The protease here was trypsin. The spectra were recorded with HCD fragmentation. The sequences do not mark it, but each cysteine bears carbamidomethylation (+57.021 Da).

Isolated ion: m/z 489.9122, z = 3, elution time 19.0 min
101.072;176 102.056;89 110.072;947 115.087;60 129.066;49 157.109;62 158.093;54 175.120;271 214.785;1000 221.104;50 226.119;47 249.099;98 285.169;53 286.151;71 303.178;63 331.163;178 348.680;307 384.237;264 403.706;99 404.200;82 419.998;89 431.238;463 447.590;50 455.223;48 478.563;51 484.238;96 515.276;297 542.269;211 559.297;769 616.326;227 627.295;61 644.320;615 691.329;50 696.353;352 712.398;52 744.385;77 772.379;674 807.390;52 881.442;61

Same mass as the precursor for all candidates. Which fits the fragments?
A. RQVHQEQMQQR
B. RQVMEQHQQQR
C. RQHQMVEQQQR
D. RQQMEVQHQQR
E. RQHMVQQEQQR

Candidate B.

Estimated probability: 0.99
Annotated peaks: 175.120 = y1, 303.178 = y2, 431.238 = y3, 559.297 = y4, 696.353 = y5, 348.680 = y5++, 285.169 = b2, 384.237 = b3, 515.276 = b4, 644.320 = b5, 772.379 = b6, 455.223 = b7++, 157.109 = y1-H2O, 158.093 = y1-NH3, 286.151 = y2-NH3, 542.269 = y4-NH3, 807.390 = y6-NH3, 404.200 = y6-NH3++, 627.295 = b5-NH3, 616.326 = a5, 744.385 = a6, 484.238 = p-NH3+++, 101.072 = Imm-Q, 102.056 = Imm-E, 110.072 = Imm-H